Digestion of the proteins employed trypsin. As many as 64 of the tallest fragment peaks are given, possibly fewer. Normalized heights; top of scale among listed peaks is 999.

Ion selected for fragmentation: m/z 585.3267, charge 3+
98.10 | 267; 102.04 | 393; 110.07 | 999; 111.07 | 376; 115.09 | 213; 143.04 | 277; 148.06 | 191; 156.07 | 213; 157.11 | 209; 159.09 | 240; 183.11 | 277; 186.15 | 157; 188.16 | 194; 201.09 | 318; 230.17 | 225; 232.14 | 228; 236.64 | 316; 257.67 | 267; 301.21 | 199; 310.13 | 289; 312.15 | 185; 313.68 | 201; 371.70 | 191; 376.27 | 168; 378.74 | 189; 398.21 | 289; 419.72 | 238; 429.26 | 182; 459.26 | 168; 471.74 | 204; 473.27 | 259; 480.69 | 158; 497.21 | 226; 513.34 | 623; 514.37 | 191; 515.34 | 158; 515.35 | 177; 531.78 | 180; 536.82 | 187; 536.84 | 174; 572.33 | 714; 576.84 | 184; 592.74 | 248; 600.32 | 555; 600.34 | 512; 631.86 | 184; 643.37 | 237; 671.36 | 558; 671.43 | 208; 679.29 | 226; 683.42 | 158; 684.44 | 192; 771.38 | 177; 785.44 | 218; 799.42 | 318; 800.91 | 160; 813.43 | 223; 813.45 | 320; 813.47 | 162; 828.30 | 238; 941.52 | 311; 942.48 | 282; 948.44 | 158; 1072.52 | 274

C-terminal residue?
Lysine (K).

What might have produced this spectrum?
(tmt)-AGNQAAAEEVAHK(tmt)
Probability: 99%

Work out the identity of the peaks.
imm H (110.07), a(4) (572.33), y(2) (513.34), b(5) (671.36), b(4) (600.34), b(7) (813.45), y(6) (941.52), b(8) (942.48), a(5) (643.37), intact tag (230.17), a(7) (785.44), b(1) (301.21), y(1) (376.27), y(4) (683.42)

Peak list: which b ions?
b1, b4, b5, b7 and b8.

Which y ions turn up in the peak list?
y1, y2, y4 and y6.

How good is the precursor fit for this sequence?
A theoretical m/z of 585.3248 puts the error at +3.3 ppm.

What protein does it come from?
3-oxoacyl-[acyl-carrier-protein] reductase (HaLaN_12876, A0A699Z1P2, Haematococcus lacustris), residues 83 to 95; the same sequence is also encoded elsewhere (other genes: 1).